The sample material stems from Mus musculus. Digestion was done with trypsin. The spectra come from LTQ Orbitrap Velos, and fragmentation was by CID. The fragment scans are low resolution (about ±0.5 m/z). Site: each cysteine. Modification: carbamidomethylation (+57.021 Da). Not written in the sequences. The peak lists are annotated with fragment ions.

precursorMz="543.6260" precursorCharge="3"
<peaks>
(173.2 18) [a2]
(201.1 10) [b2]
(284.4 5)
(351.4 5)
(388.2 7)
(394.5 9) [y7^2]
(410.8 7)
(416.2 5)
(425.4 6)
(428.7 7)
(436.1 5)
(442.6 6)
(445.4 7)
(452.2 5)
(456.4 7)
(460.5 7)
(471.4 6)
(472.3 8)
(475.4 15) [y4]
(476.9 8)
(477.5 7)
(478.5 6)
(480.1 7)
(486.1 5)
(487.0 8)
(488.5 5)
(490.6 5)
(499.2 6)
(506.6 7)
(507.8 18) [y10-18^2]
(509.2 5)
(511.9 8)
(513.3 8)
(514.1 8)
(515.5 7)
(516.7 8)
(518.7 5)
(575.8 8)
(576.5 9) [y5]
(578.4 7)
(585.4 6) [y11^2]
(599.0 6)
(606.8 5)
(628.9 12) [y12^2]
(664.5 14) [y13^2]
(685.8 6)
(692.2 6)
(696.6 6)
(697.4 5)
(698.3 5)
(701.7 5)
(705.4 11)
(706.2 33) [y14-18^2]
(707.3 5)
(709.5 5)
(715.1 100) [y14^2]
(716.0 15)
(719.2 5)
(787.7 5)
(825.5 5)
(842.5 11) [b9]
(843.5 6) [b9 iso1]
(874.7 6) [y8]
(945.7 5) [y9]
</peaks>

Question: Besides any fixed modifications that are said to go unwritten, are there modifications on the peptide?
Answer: Yes, it carries a heavy SILAC label on K15 and a heavy SILAC label on R16.

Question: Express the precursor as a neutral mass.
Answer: Taking the proton mass 1.00728 off the m/z and then multiplying by 3 gives 1627.856 Da.

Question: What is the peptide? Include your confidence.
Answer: TVTASHSASPNTPGK(+8)R(+10)
How sure: secure, 99%

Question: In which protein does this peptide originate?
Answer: MAX gene-associated protein (Mga, A2AWL7), residues 596 to 611.

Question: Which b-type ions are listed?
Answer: b2 and b9.

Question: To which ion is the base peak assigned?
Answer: The ion y14^2 gives the peak at m/z 715.1; it corresponds to the last 14 residues (TASHSASPNTPGKR), charge 2+.

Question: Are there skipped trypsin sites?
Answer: None.